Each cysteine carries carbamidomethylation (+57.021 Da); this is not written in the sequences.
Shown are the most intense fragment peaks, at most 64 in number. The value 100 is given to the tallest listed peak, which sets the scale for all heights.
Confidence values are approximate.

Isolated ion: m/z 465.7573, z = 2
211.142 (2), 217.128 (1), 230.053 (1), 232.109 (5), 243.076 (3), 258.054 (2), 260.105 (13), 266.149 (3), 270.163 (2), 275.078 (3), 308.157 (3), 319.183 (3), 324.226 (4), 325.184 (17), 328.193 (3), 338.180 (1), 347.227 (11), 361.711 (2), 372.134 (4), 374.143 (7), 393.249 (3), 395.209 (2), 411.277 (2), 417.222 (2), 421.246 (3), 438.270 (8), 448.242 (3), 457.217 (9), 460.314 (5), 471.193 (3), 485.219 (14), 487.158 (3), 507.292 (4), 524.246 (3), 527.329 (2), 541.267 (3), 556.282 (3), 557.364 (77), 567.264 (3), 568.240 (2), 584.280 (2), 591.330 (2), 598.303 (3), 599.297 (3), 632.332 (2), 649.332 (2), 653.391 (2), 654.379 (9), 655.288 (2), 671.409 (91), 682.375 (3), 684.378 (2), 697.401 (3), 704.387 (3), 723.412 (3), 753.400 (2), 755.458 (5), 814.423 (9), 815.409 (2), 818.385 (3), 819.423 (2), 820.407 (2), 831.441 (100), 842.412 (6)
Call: VCNPIISK [confident]
Mods: only the fixed ones
Elemental formula: C40H71N11O12S
Share of listed intensity explained: 76%
Backbone bonds with an ion: 5 of 7
Taxon: Homo sapiens
Order not fixed by the main ion series: I6-K8
Fragment matches:
- 347.227: y3
- 460.314: y4
- 557.364: y5
- 671.409: y6
- 831.441: y7
- 260.105: b2
- 374.143: b3
- 471.193: b4
- 584.280: b5
- 653.391: y6-H2O
- 654.379: y6-NH3
- 814.423: y7-NH3
- 567.264: b5-NH3
- 232.109: a2
- 211.142: int. PI
- 275.078: int. CN
- 324.226: int. PII
- 325.184: int. NPI
- 372.134: int. CNP
- 438.270: int. NPII
- 485.219: int. CNPI

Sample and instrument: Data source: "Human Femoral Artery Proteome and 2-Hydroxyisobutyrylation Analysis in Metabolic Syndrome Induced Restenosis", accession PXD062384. Species of origin: Homo sapiens. Digestion of the proteins employed trypsin. MS used: timsTOF Pro. These are deconvoluted peaks, so an ion of higher charge, the precursor included, can appear at its 1+ m/z.